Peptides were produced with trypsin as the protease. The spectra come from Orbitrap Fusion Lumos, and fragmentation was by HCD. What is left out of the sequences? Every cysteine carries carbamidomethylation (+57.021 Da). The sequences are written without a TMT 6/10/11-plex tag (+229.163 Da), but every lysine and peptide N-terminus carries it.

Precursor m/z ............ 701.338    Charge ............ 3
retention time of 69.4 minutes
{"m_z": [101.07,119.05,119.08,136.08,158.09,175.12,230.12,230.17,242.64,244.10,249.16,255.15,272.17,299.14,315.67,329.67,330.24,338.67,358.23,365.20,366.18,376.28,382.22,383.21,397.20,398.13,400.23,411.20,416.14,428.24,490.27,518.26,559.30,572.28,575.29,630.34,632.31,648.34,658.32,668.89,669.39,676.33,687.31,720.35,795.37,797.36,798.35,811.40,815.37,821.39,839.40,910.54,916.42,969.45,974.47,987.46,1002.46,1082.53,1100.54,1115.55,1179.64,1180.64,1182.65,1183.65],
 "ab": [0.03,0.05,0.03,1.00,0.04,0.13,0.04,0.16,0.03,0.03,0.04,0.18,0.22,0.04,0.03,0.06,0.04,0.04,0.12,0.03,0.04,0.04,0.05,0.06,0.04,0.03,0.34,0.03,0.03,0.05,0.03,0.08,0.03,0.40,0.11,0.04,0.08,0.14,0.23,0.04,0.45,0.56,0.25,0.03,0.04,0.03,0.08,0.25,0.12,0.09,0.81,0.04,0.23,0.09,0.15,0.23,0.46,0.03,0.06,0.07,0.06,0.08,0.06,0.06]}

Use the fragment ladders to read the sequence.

At charge 3+, a precursor m/z of 701.338 gives a neutral mass of 2100.992 Da.

y ions in order from the C-terminus, measured from water plus a proton (19.018):
y1 175.12: +156.10 = R
y2 272.17: +97.05 = P
y3 400.23: +128.06 = Q
y5 572.28: +172.05 = tentatively D + G, order unknown
y6 687.31: +115.03 = D
y7 815.37: +128.06 = Q
y8 916.42: +101.05 = T
y9 987.46: +71.04 = A
y10 1100.54: +113.08 = L/I
MH+ exceeds the last y ion by 1001.46, corresponding to a gap (residues unknown)

b series (read from the N-terminus; start 1.007, a proton):
b1 358.23: +357.22 = Q with the terminal +229.16
b2 518.26: +160.03 = C(+57.02)
b3 575.29: +57.03 = G
b4 676.33: +101.04 = T
b5 839.40: +163.07 = Y
b6 1002.46: +163.06 = Y
b7 1115.55: +113.09 = L/I

These singly charged ions give only part of the sequence: QCGTYYLATQD[gap 172.05]QPR. Read L as L or I.

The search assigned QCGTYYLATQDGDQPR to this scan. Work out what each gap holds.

Gap 172.05 -> GD (172.048)
The whole peptide comes to 2100.974 Da, against 2100.992 measured.

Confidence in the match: 99%
Ion assignments:
175.12,y1+
272.17,y2+
400.23,y3+
572.28,y5+
687.31,y6+
815.37,y7+
916.42,y8+
987.46,y9+
1100.54,y10+
632.31,y11++
358.23,b1+
518.26,b2+
575.29,b3+
676.33,b4+
839.40,b5+
1002.46,b6+
1115.55,b7+
158.09,y1-NH3+
255.15,y2-NH3+
382.22,y3-H2O+
383.21,y3-NH3+
797.36,y7-H2O+
798.35,y7-NH3+
969.45,y9-H2O+
1082.53,y10-H2O+
658.32,b4-H2O+
821.39,b5-H2O+
330.24,a1+
490.27,a2+
648.34,a4+
811.40,a5+
974.47,a6+
230.12,int(TQ)
244.10,int(QD)
416.14,int(QDGD)
101.07,imm(Q)
136.08,imm(Y)
230.17,tag ion